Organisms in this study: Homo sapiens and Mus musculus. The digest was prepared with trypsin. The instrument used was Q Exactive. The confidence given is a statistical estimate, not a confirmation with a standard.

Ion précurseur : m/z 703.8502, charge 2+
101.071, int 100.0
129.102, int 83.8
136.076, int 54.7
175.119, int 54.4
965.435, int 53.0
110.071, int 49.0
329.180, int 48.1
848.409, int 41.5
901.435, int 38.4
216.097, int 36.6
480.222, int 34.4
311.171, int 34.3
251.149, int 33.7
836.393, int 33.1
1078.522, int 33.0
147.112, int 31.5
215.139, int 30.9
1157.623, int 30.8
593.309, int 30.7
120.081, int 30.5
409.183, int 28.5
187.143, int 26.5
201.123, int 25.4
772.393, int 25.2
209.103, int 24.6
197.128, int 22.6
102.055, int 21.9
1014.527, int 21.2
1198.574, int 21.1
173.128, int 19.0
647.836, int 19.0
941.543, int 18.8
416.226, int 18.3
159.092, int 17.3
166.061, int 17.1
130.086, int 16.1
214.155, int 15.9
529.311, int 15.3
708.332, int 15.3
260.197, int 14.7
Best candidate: ISQLEQDLASM(+15.99)R, 0.99
PTMs: oxidation on M11 | Calculated monoisotopic mass: 1405.6871 Da | Precursor error: -0.9 ppm | Explained intensity: 50% | Protein match: Sperm-associated antigen 5 (SPAG5, Q96R06) | Taxon: Homo sapiens | Residues whose order the peaks leave open: I1-S2, S10-M11
Ion assignments: [(175.12, "y1"), (409.18, "y3"), (480.22, "y4"), (593.31, "y5"), (708.33, "y6"), (836.39, "y7"), (965.44, "y8"), (1078.52, "y9"), (201.12, "b2"), (329.18, "b3"), (416.23, "y4-CH4SO"), (529.31, "y5-CH4SO"), (772.39, "y7-CH4SO"), (901.44, "y8-CH4SO"), (1014.53, "y9-CH4SO"), (311.17, "b3-H2O"), (173.13, "a2"), (101.07, "imm(Q)"), (102.06, "imm(E)")]